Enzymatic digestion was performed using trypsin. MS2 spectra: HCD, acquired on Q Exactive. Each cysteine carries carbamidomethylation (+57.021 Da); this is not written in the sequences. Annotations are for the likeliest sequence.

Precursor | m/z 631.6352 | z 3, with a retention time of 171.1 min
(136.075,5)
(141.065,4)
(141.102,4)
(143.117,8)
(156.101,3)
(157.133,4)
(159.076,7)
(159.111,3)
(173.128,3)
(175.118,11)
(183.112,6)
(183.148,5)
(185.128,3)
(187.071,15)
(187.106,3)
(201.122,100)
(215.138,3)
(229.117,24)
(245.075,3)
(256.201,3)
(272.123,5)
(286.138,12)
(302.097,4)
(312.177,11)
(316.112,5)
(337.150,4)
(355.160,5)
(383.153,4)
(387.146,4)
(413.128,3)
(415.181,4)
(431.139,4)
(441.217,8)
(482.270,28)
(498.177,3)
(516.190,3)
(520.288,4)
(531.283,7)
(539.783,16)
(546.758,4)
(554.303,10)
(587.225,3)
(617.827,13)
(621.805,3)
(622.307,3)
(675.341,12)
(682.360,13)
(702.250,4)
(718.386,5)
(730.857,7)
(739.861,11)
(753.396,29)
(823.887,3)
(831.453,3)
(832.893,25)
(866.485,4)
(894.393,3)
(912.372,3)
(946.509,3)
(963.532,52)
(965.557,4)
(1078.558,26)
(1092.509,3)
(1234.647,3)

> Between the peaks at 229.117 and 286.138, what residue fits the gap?
Measured gap 57.021 versus residue mass 57.021: a match to glycine (G).

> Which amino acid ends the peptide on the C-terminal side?
R, that is, arginine.

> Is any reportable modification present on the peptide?
No, none to report.

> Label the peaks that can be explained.
175.118 [y1] | 312.177 [y2] | 441.217 [y3] | 554.303 [y4] | 682.360 [y5] | 753.396 [y6] | 866.485 [y7] | 963.532 [y8] | 482.270 [y8^2] | 1078.558 [y9] | 539.783 [y9^2] | 1234.647 [y11] | 617.827 [y11^2] | 675.341 [y12^2] | 739.861 [y13^2] | 832.893 [y15^2] | 229.117 [b2] | 286.138 [b3] | 415.181 [b4] | 946.509 [y8-NH3] | 730.857 [y13-H2O^2] | 823.887 [y15-H2O^2] | 201.122 [a2] | 157.133 [internal IA-CO] | 159.076 [internal GE-CO] | 185.128 [internal IA] | 187.071 [internal GE] | 245.075 [internal ED] | 272.123 [internal DGV] | 302.097 [internal EDG] | 316.112 [internal GEE] | 431.139 [internal GEED]

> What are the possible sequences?
DLGEEDGVDPIAQLEHR - almost certain

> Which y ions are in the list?
y1, y2, y3, y4, y5, y6, y7, y8, y9, y11, y12, y13 and y15.

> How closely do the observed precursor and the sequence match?
Against the calculated m/z of 631.6377, the error is -3.9 ppm.

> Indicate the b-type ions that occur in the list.
b2, b3 and b4.